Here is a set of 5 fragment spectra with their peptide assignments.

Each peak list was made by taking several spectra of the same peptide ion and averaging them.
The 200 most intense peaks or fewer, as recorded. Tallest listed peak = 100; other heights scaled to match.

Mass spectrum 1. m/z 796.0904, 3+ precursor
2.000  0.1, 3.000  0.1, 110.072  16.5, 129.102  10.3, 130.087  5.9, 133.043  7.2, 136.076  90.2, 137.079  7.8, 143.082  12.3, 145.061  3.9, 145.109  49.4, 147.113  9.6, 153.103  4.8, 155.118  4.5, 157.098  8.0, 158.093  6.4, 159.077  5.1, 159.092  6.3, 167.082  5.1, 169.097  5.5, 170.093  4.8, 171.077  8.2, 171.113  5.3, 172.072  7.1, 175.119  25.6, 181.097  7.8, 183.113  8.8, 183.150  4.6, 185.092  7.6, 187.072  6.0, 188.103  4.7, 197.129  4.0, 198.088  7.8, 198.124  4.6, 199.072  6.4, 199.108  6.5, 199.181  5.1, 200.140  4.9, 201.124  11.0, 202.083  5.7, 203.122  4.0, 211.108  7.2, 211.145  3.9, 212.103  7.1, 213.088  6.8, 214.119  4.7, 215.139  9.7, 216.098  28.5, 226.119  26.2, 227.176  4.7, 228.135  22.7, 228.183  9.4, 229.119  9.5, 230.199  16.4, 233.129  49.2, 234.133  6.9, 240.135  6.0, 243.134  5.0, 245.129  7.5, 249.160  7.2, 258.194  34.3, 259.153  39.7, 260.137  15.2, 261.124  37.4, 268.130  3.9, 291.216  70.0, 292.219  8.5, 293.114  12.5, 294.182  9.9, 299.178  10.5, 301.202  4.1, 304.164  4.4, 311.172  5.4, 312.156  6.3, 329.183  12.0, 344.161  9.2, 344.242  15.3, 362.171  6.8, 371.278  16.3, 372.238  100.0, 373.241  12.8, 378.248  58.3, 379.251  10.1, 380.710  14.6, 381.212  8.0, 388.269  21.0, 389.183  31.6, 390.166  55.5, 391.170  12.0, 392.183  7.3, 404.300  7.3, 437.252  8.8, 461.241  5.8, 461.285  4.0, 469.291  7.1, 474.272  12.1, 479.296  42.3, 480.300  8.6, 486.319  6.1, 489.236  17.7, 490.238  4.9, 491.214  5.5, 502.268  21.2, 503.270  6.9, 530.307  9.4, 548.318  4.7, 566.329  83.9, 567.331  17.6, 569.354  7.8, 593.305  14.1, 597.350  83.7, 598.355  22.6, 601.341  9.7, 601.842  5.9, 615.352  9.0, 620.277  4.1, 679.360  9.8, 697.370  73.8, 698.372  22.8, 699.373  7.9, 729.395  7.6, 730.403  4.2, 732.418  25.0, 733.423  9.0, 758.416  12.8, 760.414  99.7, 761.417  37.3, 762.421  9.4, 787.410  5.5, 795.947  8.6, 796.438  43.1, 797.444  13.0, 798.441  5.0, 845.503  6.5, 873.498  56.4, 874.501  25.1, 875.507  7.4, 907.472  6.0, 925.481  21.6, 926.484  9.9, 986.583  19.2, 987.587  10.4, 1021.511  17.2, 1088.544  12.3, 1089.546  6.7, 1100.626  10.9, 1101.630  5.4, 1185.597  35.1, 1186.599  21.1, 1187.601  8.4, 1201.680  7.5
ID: (+144.10)-NIPQYILNTPYEVMSTSK(+144.10)
Confidence: 99%
Modifications: an iTRAQ 4-plex tag on the N-terminus and an iTRAQ 4-plex tag on K18; Theoretical neutral mass: 2385.2494 Da; Bond coverage: 16 of 17; Order taken from the database: E12-V13
Annotated peaks: 136.076 (imm. Y) | 137.079 (imm. Y M+1) | 145.109 (cleaved tag) | 171.113 (int. TP-CO) | 181.097 (int. TP-H2O) | 183.150 (int. IP-CO) | 188.103 (int. NT-CO) | 198.088 (int. NT-H2O) | 198.124 (int. PQ-CO) | 199.108 (int. TP) | 199.181 (int. IL-CO) | 200.140 (int. LN-CO) | 201.124 (int. EV-CO) | 211.108 (int. EV-H2O) | 211.145 (int. IP) | 216.098 (int. NT) | 226.119 (int. PQ) | 227.176 (int. IL) | 228.135 (int. LN) | 229.119 (int. EV) | 233.129 (int. PY-CO) | 234.133 (int. PY-CO M+1) | 259.153 (b1) | 261.124 (int. PY) | 291.216 (y1) | 292.219 (y1 M+1) | 293.114 (int. YE) | 311.172 (int. LNT-H2O) | 329.183 (int. LNT) | 344.161 (int. TPY-H2O) | 344.242 (a2) | 362.171 (int. TPY) | 372.238 (b2) | 373.241 (b2 M+1) | 378.248 (y2) | 379.251 (y2 M+1) | 389.183 (int. PQY) | 390.166 (int. PYE) | 391.170 (int. PYE M+1) | 392.183 (int. YEV) | 461.285 (y3-H2O) | 469.291 (b3) | 479.296 (y3) | 480.300 (y3 M+1) | 489.236 (int. PYEV) | 490.238 (int. PYEV M+1) | 491.214 (int. TPYE) | 502.268 (int. IPQY) | 503.270 (int. IPQY M+1) | 548.318 (y4-H2O) | 566.329 (y4) | 567.331 (y4 M+1) | 569.354 (a4) | 593.305 (y9++) | 597.350 (b4) | 598.355 (b4 M+1) | 615.352 (int. PQYIL) | 620.277 (int. PYEVM) | 679.360 (y5-H2O) | 697.370 (y5) | 698.372 (y5 M+1) | 699.373 (y5 M+2) | 729.395 (int. PQYILN) | 730.403 (int. PQYILN M+1) | 732.418 (a5) | 733.423 (a5 M+1) | 760.414 (b5) | 761.417 (b5 M+1) | 762.421 (b5 M+2) | 845.503 (a6) | 873.498 (b6) | 874.501 (b6 M+1) | 875.507 (b6 M+2) | 907.472 (y7-H2O) | 925.481 (y7) | 926.484 (y7 M+1) | 986.583 (b7) | 987.587 (b7 M+1) | 1088.544 (y8) | 1089.546 (y8 M+1) | 1100.626 (b8) | 1101.630 (b8 M+1) | 1185.597 (y9) | 1186.599 (y9 M+1) | 1187.601 (y9 M+2) | 1201.680 (b9)

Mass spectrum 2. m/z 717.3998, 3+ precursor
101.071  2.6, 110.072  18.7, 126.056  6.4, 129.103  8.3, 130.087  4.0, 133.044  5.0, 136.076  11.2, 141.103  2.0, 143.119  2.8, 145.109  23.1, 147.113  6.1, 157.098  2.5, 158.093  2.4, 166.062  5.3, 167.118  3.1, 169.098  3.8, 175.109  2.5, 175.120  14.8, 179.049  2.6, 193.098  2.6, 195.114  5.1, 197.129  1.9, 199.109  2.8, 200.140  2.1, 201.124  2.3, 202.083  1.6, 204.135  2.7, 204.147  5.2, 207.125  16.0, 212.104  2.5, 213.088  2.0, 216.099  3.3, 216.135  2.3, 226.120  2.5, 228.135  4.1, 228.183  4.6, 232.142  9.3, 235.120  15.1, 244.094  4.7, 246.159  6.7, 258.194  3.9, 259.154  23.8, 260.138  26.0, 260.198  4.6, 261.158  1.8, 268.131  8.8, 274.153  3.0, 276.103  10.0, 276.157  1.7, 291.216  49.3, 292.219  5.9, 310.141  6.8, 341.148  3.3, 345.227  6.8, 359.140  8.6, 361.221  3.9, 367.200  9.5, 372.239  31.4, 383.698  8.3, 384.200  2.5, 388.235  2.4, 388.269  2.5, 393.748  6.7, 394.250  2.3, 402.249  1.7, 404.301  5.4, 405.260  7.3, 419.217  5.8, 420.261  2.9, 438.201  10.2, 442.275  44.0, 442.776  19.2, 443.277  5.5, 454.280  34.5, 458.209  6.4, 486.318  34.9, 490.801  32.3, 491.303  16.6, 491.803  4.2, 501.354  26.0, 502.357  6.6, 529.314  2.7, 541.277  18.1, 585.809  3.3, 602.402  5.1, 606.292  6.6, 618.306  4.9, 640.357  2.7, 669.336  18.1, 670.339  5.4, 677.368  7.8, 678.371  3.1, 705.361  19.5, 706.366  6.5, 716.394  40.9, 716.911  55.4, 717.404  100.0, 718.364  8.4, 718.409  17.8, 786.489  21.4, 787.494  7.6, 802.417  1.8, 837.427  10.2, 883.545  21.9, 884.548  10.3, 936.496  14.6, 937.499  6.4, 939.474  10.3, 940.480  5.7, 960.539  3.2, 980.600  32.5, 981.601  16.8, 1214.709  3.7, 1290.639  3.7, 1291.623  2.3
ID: (+144.10)-SPPDQPAVPHPPPSTPIK(+144.10)
Confidence: 99%
Modifications: an iTRAQ 4-plex tag on the N-terminus and an iTRAQ 4-plex tag on K18; Theoretical neutral mass: 2149.1775 Da; Bond coverage: 12 of 17; Order taken from the database: P2-D4, P6-A7, P9-H10, P13-S14
Annotated peaks: 101.071 (imm. Q) | 110.072 (imm. H) | 141.103 (int. PA-CO) | 145.109 (cleaved tag) | 167.118 (int. PP-CO) | 169.098 (int. PA) | 195.114 (int. PP) | 197.129 (int. VP) | 199.109 (int. TP) | 204.147 (a1) | 207.125 (int. PH-CO) | 213.088 (int. PD) | 216.099 (int. DQ-CO) | 226.120 (int. QP) | 232.142 (b1) | 235.120 (int. PH) | 244.094 (int. DQ) | 291.216 (y1) | 292.219 (y1 M+1) | 310.141 (int. PPD) | 341.148 (int. PDQ) | 393.748 (y6++) | 394.250 (y6++ M+1) | 404.301 (y2) | 438.201 (int. PPDQ) | 442.275 (y7++) | 442.776 (y7++ M+1) | 443.277 (y7++ M+2) | 490.801 (y8++) | 491.303 (y8++ M+1) | 491.803 (y8++ M+2) | 501.354 (y3) | 502.357 (y3 M+1) | 541.277 (b4) | 585.809 (b10++) | 602.402 (y4) | 606.292 (int. PPDQPA) | 640.357 (y17+++) | 669.336 (b5) | 670.339 (b5 M+1) | 717.404 (precursor+++) | 786.489 (y6) | 787.494 (y6 M+1) | 837.427 (b7) | 883.545 (y7) | 884.548 (y7 M+1) | 936.496 (b8) | 937.499 (b8 M+1) | 980.600 (y8) | 981.601 (y8 M+1) | 1214.709 (y10)

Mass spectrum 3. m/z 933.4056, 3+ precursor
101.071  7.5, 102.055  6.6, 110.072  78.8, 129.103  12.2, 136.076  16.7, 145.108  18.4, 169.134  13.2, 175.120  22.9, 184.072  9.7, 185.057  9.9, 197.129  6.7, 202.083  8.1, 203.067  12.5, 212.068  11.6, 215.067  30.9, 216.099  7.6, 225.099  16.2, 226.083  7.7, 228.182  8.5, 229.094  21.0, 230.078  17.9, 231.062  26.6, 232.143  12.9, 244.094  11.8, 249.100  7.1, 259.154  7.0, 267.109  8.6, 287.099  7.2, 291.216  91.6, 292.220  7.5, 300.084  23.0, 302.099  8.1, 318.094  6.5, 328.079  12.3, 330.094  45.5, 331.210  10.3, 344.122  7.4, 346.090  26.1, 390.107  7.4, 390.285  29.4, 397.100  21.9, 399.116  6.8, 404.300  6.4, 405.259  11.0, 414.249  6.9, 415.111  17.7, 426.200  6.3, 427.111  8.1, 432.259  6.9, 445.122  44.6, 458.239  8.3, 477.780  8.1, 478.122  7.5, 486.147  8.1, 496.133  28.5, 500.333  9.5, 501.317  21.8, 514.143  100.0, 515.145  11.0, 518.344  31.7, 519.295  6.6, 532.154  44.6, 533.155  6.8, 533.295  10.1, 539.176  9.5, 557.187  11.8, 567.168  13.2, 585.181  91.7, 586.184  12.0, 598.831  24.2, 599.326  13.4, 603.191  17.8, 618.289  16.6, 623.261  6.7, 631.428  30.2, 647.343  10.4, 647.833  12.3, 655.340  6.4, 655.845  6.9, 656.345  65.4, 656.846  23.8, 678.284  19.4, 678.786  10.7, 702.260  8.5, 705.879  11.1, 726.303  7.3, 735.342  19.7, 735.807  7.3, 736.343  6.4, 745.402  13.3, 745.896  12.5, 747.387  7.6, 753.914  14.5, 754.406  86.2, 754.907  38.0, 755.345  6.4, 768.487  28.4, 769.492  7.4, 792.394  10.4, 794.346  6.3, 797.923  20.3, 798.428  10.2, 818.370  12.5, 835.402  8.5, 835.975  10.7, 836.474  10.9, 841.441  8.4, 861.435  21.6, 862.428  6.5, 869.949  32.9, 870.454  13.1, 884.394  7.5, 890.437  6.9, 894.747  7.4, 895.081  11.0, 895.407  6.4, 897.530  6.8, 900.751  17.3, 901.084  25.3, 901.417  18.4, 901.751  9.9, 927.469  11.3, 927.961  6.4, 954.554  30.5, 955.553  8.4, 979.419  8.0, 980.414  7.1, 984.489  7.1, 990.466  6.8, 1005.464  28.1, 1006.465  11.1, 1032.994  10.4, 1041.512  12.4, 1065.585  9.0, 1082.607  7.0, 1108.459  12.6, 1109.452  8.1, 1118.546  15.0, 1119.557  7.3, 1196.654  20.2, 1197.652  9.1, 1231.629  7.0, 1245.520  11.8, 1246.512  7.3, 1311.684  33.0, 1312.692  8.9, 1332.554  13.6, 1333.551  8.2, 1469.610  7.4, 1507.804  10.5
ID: (+144.10)-SVTSQQDDIIHSHEEDNYVS(+79.97)DR
Confidence: 98%
Modifications: an iTRAQ 4-plex tag on the N-terminus and phosphorylation on S20; Theoretical neutral mass: 2797.1950 Da; Bond coverage: 10 of 21; Order taken from the database: Q6-D7, H11-D21
Annotated peaks: 101.071 (imm. Q) | 102.055 (imm. E) | 110.072 (imm. H) | 136.076 (imm. Y) | 145.108 (cleaved tag) | 175.120 (y1) | 232.143 (b1) | 331.210 (b2) | 414.249 (b3-H2O) | 432.259 (b3) | 458.239 (y4-H3PO4) | 519.295 (b4) | 623.261 (y10-H3PO4++) | 647.343 (b5) | 702.260 (y5-NH3) | 735.342 (y6-H3PO4) | 736.343 (y6-H3PO4 M+1) | 890.437 (b7) | 900.751 (precursor-H3PO4+++) | 901.084 (precursor-H3PO4+++ M+1) | 901.417 (precursor-H3PO4+++ M+2) | 901.751 (precursor-H3PO4+++ M+3) | 979.419 (y8-H3PO4) | 980.414 (y8-H3PO4 M+1) | 1005.464 (b8) | 1006.465 (b8 M+1) | 1108.459 (y9-H3PO4) | 1109.452 (y9-H3PO4 M+1) | 1118.546 (b9) | 1119.557 (b9 M+1) | 1231.629 (b10) | 1245.520 (y10-H3PO4) | 1246.512 (y10-H3PO4 M+1) | 1332.554 (y11-H3PO4) | 1333.551 (y11-H3PO4 M+1) | 1469.610 (y12-H3PO4)

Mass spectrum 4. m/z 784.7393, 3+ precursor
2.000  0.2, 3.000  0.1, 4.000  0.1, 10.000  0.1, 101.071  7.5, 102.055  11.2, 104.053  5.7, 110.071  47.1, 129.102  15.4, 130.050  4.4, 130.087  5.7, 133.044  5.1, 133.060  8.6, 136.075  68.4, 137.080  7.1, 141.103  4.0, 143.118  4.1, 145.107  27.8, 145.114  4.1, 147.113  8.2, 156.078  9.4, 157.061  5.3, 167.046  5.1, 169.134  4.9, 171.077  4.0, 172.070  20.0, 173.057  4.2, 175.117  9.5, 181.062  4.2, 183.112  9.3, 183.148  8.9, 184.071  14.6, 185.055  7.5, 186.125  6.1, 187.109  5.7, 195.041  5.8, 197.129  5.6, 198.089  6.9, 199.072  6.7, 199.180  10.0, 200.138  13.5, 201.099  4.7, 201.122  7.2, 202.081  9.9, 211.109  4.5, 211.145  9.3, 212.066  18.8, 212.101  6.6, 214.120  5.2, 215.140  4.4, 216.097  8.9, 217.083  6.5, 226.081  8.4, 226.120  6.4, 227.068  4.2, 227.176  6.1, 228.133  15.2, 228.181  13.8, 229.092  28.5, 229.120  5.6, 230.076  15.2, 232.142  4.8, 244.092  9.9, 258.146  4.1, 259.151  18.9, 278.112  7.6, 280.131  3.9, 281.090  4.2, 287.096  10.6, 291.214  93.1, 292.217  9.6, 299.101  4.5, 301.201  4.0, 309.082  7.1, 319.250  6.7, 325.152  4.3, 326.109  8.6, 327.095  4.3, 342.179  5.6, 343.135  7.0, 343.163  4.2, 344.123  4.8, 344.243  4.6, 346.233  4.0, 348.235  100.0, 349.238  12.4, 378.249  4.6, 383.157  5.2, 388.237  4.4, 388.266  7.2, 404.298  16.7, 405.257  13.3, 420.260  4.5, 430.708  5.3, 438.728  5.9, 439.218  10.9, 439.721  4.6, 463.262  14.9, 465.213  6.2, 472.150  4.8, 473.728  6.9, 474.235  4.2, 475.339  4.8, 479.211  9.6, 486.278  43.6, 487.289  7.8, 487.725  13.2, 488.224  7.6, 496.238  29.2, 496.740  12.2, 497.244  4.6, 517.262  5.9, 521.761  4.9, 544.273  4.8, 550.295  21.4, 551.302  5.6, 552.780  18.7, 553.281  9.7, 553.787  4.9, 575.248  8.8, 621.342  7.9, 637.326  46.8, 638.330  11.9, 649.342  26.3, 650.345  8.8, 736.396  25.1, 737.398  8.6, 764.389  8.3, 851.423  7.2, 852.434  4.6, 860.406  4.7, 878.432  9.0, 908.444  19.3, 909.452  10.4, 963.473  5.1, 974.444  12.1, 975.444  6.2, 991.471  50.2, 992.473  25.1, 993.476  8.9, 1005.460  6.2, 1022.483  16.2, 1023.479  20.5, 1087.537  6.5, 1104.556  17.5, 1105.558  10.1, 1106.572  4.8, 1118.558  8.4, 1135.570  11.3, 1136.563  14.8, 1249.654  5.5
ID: (+144.10)-NINYNNNIILNGDVSSDGK(+144.10)
Confidence: 99%
Modifications: an iTRAQ 4-plex tag on the N-terminus and an iTRAQ 4-plex tag on K19; Theoretical neutral mass: 2351.1961 Da; Bond coverage: 15 of 18; Order taken from the database: I2-N3
Annotated peaks: 136.075 (imm. Y) | 137.080 (imm. Y M+1) | 145.107 (cleaved tag) | 172.070 (int. NG) | 173.057 (int. GD) | 187.109 (int. VS) | 199.180 (int. II-CO) | 200.138 (int. IN-CO) | 201.099 (int. NN-CO) | 227.176 (int. II) | 228.133 (int. IN) | 229.092 (int. NN) | 259.151 (b1) | 278.112 (int. NY) | 287.096 (int. NGD) | 291.214 (y1) | 292.217 (y1 M+1) | 342.179 (int. NNI) | 343.135 (int. NNN) | 344.243 (a2) | 348.235 (y2) | 349.238 (y2 M+1) | 463.262 (y3) | 486.278 (b3) | 487.289 (b3 M+1) | 550.295 (y4) | 551.302 (y4 M+1) | 621.342 (a4) | 637.326 (y5) | 638.330 (y5 M+1) | 649.342 (b4) | 650.345 (b4 M+1) | 736.396 (y6) | 737.398 (y6 M+1) | 851.423 (y7) | 852.434 (y7 M+1) | 860.406 (b6-NH3) | 908.444 (y8) | 909.452 (y8 M+1) | 963.473 (a7) | 974.444 (b7-NH3) | 975.444 (b7-NH3 M+1) | 991.471 (b7) | 992.473 (b7 M+1) | 993.476 (b7 M+2) | 1005.460 (y9-NH3) | 1022.483 (y9) | 1023.479 (y9 M+1) | 1087.537 (b8-NH3) | 1104.556 (b8) | 1105.558 (b8 M+1) | 1106.572 (b8 M+2) | 1135.570 (y10) | 1136.563 (y10 M+1)

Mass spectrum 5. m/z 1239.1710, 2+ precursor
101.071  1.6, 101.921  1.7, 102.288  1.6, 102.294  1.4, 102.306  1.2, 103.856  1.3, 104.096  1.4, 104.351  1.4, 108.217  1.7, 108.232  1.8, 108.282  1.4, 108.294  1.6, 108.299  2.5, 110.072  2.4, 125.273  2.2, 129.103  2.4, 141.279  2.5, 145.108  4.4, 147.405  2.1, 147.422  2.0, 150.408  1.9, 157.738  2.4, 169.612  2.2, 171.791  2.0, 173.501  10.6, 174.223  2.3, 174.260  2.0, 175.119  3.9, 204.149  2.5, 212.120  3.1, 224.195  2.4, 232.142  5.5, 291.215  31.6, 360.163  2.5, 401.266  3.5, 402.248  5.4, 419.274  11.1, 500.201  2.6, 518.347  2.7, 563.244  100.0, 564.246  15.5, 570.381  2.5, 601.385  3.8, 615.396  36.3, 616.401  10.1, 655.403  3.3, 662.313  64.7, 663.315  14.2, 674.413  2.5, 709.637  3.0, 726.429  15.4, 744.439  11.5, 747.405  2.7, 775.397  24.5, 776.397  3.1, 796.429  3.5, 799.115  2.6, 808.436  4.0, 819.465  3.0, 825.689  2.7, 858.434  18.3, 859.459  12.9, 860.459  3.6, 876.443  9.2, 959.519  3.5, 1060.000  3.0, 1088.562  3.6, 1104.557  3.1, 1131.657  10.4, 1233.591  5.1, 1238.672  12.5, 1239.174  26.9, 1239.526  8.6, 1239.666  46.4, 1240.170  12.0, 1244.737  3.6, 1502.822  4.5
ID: (+144.10)-SESDVITVEEIK(+144.10)DEPVQK(+144.10)
Confidence: 99%
Modifications: an iTRAQ 4-plex tag on the N-terminus, an iTRAQ 4-plex tag on K12 and an iTRAQ 4-plex tag on K18; Theoretical neutral mass: 2476.3274 Da; Bond coverage: 15 of 17; Order taken from the database: E2-D4
Annotated peaks: 101.071 (imm. Q) | 145.108 (cleaved tag) | 204.149 (a1) | 232.142 (b1) | 291.215 (y1) | 401.266 (y2-H2O) | 402.248 (y2-NH3) | 419.274 (y2) | 518.347 (y3) | 563.244 (b4) | 564.246 (b4 M+1) | 615.396 (y4) | 616.401 (y4 M+1) | 662.313 (b5) | 663.315 (b5 M+1) | 726.429 (y5-H2O) | 744.439 (y5) | 747.405 (a6) | 775.397 (b6) | 776.397 (b6 M+1) | 858.434 (b7-H2O) | 859.459 (y6) | 860.459 (y6 M+1) | 876.443 (b7) | 1104.557 (b9) | 1131.657 (y7) | 1233.591 (b10) | 1239.174 (precursor++) | 1239.666 (precursor++ M+1) | 1240.170 (precursor++ M+2) | 1244.737 (y8) | 1502.822 (y10)

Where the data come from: Taxon: Plasmodium falciparum. How were the ions fragmented? By HCD.